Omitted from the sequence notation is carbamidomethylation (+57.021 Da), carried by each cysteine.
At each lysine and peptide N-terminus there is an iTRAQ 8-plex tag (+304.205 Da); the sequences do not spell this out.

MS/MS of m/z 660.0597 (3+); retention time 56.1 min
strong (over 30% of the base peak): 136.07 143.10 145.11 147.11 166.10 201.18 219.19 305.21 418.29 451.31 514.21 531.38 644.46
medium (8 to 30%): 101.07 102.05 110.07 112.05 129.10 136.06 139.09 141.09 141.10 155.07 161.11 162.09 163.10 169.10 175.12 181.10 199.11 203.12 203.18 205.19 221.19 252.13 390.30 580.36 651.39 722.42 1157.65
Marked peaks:
* 451.31 = y1 +K
* 580.36 = y2 +E
* 651.39 = y3 +A
* 722.42 = y4 +A
* 418.29 = b1 +I
* 531.38 = b2 +I
* 644.46 = b3 +L
* 1157.65 = b8
* 390.30 = a1
* 102.05 = E immonium
* 305.21 = intact tag
What it could be:
1) IILPTAEDVAAEK | almost certain, 99%
Modified residues: only the fixed ones
Elemental formula: C75[13C]14H152N20[15N]2O27
Calculated mass: 1977.1608 Da
Mass error: -1.8 ppm
Bond coverage: 8 of 12

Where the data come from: The material is from Drosophila melanogaster. Conditions of this sample: material: male reproductive system (testis, accessory gland, ejaculatory duct, ejaculatory bulb); extract: TiO2 phosphopeptide enrichment; mixed conditions: Wolbachia wMel-infected and uninfected males, 3 replicates each. For digestion, trypsin was used. The instrument was Q Exactive HF, and the fragmentation method was HCD.